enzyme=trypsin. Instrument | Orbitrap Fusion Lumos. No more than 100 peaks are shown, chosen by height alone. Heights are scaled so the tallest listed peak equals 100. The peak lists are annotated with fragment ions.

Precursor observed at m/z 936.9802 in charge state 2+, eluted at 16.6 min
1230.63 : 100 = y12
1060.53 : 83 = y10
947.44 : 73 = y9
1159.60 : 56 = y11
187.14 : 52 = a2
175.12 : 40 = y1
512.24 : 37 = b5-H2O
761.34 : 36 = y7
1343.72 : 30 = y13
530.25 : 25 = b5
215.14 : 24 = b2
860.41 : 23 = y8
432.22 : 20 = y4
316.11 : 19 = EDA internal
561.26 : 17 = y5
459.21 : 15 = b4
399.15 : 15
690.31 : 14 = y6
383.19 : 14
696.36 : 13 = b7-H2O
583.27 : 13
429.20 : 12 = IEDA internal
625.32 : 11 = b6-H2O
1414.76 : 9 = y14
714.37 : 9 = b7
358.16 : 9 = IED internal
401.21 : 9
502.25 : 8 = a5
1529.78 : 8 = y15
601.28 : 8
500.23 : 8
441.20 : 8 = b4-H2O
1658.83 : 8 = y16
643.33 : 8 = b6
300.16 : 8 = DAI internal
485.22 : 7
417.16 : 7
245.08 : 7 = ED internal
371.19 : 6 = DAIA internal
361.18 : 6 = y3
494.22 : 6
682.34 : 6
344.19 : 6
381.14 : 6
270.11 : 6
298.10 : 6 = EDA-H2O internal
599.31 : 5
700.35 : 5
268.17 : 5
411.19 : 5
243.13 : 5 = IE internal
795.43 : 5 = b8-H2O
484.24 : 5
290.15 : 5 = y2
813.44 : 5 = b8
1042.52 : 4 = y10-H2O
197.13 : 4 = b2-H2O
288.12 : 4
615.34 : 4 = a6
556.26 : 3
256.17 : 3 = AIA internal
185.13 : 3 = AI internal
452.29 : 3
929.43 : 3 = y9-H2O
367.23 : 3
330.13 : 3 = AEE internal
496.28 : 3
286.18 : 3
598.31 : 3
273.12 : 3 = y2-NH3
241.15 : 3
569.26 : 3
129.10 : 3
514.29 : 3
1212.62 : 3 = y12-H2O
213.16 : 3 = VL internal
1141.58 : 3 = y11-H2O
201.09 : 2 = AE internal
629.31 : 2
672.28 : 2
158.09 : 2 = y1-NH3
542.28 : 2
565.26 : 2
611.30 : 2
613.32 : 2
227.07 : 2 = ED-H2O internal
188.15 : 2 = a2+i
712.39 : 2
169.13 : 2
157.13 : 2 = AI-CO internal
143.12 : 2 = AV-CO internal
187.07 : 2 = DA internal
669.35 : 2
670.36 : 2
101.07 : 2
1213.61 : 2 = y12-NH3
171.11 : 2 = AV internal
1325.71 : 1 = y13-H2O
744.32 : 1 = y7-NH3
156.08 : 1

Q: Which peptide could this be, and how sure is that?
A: TIEDAIAVLSVAEEAADR
ID confidence: 0.99
Next best: none found

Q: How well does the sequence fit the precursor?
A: Using the theoretical m/z of 936.9811, one obtains an error of -1.0 ppm.

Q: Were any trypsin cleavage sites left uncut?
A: Missed sites: 0.